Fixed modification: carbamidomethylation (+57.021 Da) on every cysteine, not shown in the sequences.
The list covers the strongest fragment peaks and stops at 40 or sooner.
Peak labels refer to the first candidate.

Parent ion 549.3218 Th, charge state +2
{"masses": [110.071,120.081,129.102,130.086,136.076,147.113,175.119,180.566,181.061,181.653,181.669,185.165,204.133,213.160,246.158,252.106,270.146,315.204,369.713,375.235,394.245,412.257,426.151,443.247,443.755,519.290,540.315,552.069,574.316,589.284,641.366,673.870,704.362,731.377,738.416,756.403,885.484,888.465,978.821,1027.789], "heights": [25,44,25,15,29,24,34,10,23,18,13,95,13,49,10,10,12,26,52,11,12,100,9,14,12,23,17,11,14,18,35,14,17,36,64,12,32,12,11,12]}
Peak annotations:
  120.081 imm F
  129.102 y1-H2O+
  130.086 y1-NH3+
  147.113 y1+
  185.165 a2+
  213.160 b2+
  315.204 y3+
  369.713 y8++
  394.245 y4-H2O+
  412.257 y4+
  443.247 y9++
  540.315 y6+
  641.366 y7+
  738.416 y8+
  885.484 y9+
First choice: IVFPTGAPPAK
Match confidence: 99%
Molecular formula: C53H84N12O13 | Precursor error: +0.9 ppm | Explained intensity: 60% | Observed mass: 1096.629 Da | Order not fixed by the main ion series: I1-V2, G6-A7, P9-A10

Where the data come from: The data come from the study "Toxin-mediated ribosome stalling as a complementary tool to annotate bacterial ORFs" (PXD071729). Sample species: Mycobacterium tuberculosis H37Rv. The study uses induction of the ribosome-stalling toxin VapC4 in Mycobacterium tuberculosis to find newly synthesized proteins and help annotate open reading frames. A vapC4 expression plasmid was induced (or not) with anhydrotetracycline in a parental strain and a vapBC4 deletion strain, and nascent proteins were labelled and enriched. Proteins were subjected to digestion with trypsin. The peptides were measured on Orbitrap Eclipse.